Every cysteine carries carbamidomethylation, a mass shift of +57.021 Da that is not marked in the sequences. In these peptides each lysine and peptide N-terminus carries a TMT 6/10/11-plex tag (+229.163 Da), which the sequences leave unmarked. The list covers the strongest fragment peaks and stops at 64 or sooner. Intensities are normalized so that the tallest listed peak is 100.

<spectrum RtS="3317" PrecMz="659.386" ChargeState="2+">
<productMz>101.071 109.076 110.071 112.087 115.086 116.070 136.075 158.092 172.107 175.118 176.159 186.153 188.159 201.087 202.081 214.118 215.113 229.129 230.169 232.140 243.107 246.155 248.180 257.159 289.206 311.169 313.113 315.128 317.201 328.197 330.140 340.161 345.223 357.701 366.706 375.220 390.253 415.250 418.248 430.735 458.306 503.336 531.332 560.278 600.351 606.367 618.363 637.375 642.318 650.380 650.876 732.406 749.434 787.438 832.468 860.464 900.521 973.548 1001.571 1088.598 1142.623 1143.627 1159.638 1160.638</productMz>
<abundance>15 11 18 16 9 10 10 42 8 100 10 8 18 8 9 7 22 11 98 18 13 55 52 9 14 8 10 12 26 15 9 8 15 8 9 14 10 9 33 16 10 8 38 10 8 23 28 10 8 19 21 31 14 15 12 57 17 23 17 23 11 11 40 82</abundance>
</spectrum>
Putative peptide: STLSNQLLGR (high, 99%)
Monoisotopic mass: 1316.7615 Da; Share of listed intensity explained: 57%; Bonds covered: 9 of 9; Precursor neutral mass: 1316.757 Da; Order taken from the database: none
Explained peaks: y1 at 175.118 | y2 at 232.140 | y3 at 345.223 | y4 at 458.306 | y7 at 787.438 | y8 at 900.521 | y9 at 1001.571 | b1 at 317.201 | b2 at 418.248 | b3 at 531.332 | b4 at 618.363 | b5 at 732.406 | b6 at 860.464 | b7 at 973.548 | y1-NH3 at 158.092 | y2-NH3 at 215.113 | y3-NH3 at 328.197 | b4-H2O at 600.351 | a1 at 289.206 | a2 at 390.253 | a3 at 503.336 | a6 at 832.468 | precursor-H2O(2+) at 650.380 | precursor-NH3(2+) at 650.876 | SN internal at 202.081 | NQ internal at 243.107 | SNQ internal at 330.140 | immonium Q at 101.071 | immonium R-NH3 at 112.087 | tag ion at 230.169

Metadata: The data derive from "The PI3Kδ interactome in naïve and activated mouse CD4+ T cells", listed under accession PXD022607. The sample material stems from Mus musculus. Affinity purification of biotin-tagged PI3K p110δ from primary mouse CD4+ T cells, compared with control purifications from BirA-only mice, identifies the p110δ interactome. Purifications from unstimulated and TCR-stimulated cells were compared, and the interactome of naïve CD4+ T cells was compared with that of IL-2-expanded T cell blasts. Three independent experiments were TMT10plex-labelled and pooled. Recorded for this sample: material: CD4+ T cell blasts; extract: streptavidin affinity purification; mixed: p110δ-AviTag vs control pull-down, unstimulated vs TCR-stimulated. Peptides were produced with trypsin as the protease. The mass spectrometer used was Q Exactive Plus, with HCD as the fragmentation method.